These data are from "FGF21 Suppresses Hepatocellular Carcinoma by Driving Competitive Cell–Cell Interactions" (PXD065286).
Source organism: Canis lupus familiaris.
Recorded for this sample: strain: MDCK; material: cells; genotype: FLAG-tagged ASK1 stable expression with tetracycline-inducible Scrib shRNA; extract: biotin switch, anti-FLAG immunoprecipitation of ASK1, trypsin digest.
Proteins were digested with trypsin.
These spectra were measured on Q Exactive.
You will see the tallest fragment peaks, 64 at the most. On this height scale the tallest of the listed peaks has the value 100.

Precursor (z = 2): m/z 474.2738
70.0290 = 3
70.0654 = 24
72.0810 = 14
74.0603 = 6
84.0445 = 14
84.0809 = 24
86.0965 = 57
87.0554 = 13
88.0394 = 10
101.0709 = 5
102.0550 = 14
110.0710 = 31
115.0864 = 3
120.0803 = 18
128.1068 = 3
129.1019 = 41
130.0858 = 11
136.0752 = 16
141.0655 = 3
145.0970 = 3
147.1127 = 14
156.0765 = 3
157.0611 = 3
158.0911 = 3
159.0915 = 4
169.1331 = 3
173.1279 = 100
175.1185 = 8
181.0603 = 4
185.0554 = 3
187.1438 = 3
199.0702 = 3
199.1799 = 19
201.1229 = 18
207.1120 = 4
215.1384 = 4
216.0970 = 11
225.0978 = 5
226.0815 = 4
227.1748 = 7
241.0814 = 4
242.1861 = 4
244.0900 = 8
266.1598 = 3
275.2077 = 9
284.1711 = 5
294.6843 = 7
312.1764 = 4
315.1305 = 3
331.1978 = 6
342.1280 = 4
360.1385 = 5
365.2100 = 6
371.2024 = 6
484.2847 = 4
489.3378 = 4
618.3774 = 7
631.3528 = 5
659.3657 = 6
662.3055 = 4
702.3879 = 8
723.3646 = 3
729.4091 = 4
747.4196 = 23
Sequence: SLEETLKK, firm
Chemical formula: C41H74N10O15 | Monoisotopic mass: 946.5335 Da | Error: -0.5 ppm | Backbone bonds with an ion: 5 of 7 | Precursor neutral mass: 946.533 Da | Order taken from the database: S1-L2, T5-L6
Ions assigned: imm(T) (74.0603); imm(E-H2O) (84.0445); imm(K-NH3) (84.0809); imm(L/I) (86.0965); imm(E) (102.0550); y1-H2O (129.1019); y1-NH3 (130.0858); y1 (147.1127); a2 (173.1279); b2 (201.1229); y2 (275.2077); internal EET-H2O (342.1280); internal EET (360.1385); y6-H2O 2+ (365.2100); y4 (489.3378); y5 (618.3774); y6-H2O (729.4091); y6 (747.4196)